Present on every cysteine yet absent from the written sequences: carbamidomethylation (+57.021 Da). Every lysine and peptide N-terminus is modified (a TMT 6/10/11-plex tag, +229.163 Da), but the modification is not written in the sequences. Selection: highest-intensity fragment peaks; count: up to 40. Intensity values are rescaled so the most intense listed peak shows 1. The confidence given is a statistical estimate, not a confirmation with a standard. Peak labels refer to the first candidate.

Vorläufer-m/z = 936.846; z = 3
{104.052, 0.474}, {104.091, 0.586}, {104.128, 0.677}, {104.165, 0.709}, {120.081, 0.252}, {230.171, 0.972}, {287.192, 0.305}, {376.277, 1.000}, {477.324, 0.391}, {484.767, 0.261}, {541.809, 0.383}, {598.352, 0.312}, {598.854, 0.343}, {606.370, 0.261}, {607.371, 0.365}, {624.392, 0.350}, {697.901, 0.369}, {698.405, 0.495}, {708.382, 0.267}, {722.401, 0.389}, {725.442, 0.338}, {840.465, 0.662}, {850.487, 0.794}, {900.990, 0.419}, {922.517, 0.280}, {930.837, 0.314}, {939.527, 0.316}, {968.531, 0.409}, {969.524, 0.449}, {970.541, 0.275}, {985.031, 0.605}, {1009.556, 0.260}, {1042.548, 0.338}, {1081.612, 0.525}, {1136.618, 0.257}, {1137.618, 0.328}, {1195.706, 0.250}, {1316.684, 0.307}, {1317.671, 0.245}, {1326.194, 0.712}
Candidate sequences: unassigned

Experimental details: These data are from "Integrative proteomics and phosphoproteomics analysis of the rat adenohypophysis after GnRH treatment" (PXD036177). The origin of the sample is Rattus norvegicus. Sample conditions: material: adenohypophysis; multiplexed conditions: negative control and GnRH (gonadorelin) treated. Proteolysis: trypsin. Instrument: Q Exactive HF, HCD.